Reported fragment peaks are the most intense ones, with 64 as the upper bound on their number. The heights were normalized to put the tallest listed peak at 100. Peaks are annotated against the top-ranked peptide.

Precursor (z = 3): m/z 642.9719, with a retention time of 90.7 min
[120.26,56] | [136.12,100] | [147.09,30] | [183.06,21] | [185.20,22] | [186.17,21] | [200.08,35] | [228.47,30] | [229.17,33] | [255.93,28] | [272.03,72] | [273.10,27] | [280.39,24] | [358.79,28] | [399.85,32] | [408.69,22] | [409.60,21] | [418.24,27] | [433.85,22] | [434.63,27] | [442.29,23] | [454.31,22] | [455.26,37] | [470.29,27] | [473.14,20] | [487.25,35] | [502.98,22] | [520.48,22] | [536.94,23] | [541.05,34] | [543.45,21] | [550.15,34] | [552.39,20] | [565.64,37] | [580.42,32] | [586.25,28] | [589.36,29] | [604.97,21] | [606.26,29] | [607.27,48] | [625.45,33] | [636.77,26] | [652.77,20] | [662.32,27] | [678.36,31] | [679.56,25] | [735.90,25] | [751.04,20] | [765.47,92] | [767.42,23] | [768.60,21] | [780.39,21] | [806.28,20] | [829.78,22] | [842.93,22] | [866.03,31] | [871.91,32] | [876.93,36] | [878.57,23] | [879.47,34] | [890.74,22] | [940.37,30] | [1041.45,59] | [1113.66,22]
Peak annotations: 136.12 imm(Y) | 147.09 y1 | 200.08 y2-H2O | 272.03 b3 | 358.79 b7++ | 454.31 b5-H2O | 606.26 y11++ | 607.27 y5 | 625.45 b12++ | 678.36 y6 | 765.47 y7 | 890.74 b17++ | 1041.45 y9
Plausible peptides:
  DGVVTDEVAYLSAMEEAK (90%)
Modifications: none
Elemental formula: C82H131N19O32S
Theoretical neutral mass: 1925.8928 Da
Matched intensity: 31%
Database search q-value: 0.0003
Observed mass: 1925.894 Da
Stretches of unproven order: D1-V3, V4-E7, V8-A9, Y10-L11, M14-A17

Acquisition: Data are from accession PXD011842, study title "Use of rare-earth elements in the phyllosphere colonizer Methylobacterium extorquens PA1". Sample organism: Methylorubrum extorquens PA1. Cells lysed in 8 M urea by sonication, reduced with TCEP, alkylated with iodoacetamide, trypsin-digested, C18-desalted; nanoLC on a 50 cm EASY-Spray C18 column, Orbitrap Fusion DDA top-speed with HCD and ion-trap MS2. The sample: strain: PA1; material: bacterial cells. The peptides come from proteins digested with trypsin. Spectra from Orbitrap Fusion, fragmentation method HCD. MS2 resolution: low (0.5 m/z tolerance).